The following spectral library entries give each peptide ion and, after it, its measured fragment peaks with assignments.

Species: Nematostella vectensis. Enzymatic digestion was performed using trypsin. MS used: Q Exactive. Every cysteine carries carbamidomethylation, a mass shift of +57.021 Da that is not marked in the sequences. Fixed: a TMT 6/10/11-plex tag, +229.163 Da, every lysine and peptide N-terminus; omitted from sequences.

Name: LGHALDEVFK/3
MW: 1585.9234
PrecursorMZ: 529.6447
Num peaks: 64
102.054 5 imm. E
110.070 36 imm. H
120.079 12 imm. F
136.074 3
156.074 2
157.131 3 int. AL-CO
159.090 2
173.134 4
175.117 8
175.141 6
183.110 2
185.126 2 int. AL
201.121 3 int. LD-CO
229.115 5 int. LD
230.167 27 intact tag
245.074 4 int. DE
248.178 4
268.667 4
271.173 1
274.193 5
290.688 9
300.151 3 int. ALD
301.203 2
304.183 3
315.255 3 a1
343.250 9 b1
344.209 1
358.156 2 int. LDE
360.276 1
361.227 4 b5++
365.213 1
367.224 1 y4-H2O++
376.271 24 y1
400.271 18 b2
405.714 2
409.734 1 b6-H2O++
430.282 2
456.331 2
458.276 2
469.262 3
487.299 2
501.289 2
509.333 41 a3
522.335 2
523.338 45 y2
532.793 2 b8++
535.801 2
537.328 100 b3
571.355 1
608.364 52 b4
622.405 13 y3
658.387 1
693.451 5 a5
714.893 1
721.447 2 b5
731.383 2
733.436 3 y4-H2O
751.446 8 y4
788.385 3
836.472 48 b6
866.471 13 y5
899.541 1
965.513 18 b7
979.550 2 y6
Est. probability: 0.99

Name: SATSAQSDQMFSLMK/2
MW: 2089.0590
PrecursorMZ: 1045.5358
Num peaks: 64
100.103 4
110.071 4
120.081 6 imm. F
140.047 6
158.136 5
176.159 19
188.159 12
230.169 100 intact tag
248.180 8
289.206 9 a1
317.201 27 b1
331.124 4 int. QSD
360.243 14 a2
376.274 67 y1
388.238 29 b2
445.260 6
461.291 7 a3
489.286 28 b3
507.315 46 y2
548.322 7 a4
558.306 6 b4-H2O
576.317 30 b4
619.358 9 a5
620.398 21 y3
629.343 6 b5-H2O
647.354 29 b5
662.323 4
664.380 6
707.430 37 y4
747.417 8 a6
775.412 34 b6
830.396 4
832.786 7
833.119 8
833.454 7
854.497 26 y5
862.443 10 b7
959.458 4 b8-H2O
977.470 55 b8
985.537 16 y6
1077.539 5 a9
1096.571 9 y7-NH3
1105.529 24 b9
1113.595 30 y7
1228.622 9 y8
1236.568 24 b10
1315.655 22 y9
1383.636 13 b11
1443.710 11 y10
1452.657 7 b12-H2O
1470.667 12 b12
1514.752 9 y11
1565.740 6 b13-H2O
1583.757 8 b13
1601.782 9 y12
1702.828 7 y13
1714.792 6 b14
1773.864 4 y14
1860.898 6
1914.919 7
1931.937 11
1932.933 37
2046.041 5
2072.049 26
Est. probability: 0.99

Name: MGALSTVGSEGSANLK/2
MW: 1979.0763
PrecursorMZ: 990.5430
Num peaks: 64
100.103 3
110.071 3
138.054 4
140.047 12
158.136 4
168.065 5
171.076 4
175.118 5
176.159 16
188.159 7
204.086 4
229.166 3
230.169 100 intact tag
248.180 5
307.103 5
333.215 14 a1
361.209 24 b1
376.274 52 y1
418.231 20 b2
461.273 13 a3
489.267 43 b3
489.358 22 y2
528.331 4
574.356 9 a4
602.351 38 b4
603.401 17 y3
661.392 4 a5
671.373 5 b5-H2O
674.437 12 y4
689.383 29 b5
745.439 10
761.470 6 y5
762.432 6 a6
772.420 16 b6-H2O
790.429 24 b6
818.489 25 y6
861.503 5 a7
871.487 8 b7-H2O
873.496 4
889.497 22 b7
942.522 4
946.519 10 b8
968.529 7
1033.552 9 b9
1091.585 42 y9
1134.593 5 a10
1144.581 3 b10-H2O
1162.595 11 b10
1190.652 16 y10
1219.610 5 b11
1291.701 15 y11
1306.648 5 b12
1377.682 6 b13
1378.731 22 y12
1466.854 6
1491.727 11 b14
1604.805 6 b15
1619.880 11 y15
1750.912 6
1804.930 7
1821.949 11
1822.947 46
1944.050 4
1962.065 18
Est. probability: 0.99